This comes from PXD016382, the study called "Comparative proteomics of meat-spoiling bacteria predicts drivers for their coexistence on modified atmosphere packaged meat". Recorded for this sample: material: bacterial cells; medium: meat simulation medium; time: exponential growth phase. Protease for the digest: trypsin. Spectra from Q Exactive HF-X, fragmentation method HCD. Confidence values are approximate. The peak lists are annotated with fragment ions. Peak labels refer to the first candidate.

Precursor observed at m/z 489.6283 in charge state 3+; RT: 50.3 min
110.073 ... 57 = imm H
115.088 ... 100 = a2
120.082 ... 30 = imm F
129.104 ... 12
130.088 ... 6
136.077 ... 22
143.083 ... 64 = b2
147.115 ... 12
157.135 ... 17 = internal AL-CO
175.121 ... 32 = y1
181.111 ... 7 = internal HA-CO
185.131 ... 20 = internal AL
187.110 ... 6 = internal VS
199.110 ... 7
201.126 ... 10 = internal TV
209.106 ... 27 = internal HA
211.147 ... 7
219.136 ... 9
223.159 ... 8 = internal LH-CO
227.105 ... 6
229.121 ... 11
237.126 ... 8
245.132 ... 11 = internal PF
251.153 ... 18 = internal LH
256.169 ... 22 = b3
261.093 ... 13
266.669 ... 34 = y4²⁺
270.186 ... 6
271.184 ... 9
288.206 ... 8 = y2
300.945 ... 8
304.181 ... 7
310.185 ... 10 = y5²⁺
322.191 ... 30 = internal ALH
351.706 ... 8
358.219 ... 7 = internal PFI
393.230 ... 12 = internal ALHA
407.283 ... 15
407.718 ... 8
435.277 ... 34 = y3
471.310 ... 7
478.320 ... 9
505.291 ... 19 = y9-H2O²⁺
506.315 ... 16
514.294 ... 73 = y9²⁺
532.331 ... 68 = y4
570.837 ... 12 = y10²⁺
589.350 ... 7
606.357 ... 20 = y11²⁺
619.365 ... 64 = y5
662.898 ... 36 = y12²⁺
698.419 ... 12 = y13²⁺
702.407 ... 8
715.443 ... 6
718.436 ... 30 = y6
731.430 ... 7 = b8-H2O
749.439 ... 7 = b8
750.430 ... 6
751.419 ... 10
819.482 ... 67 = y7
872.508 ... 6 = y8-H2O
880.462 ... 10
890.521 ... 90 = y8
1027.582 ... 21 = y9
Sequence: AALALHATVSPFIR
Confidence: 0.99
Chemical formula: C68H111N19O17
Calculated mass: 1465.8405 Da
Bonds covered: 13 of 13
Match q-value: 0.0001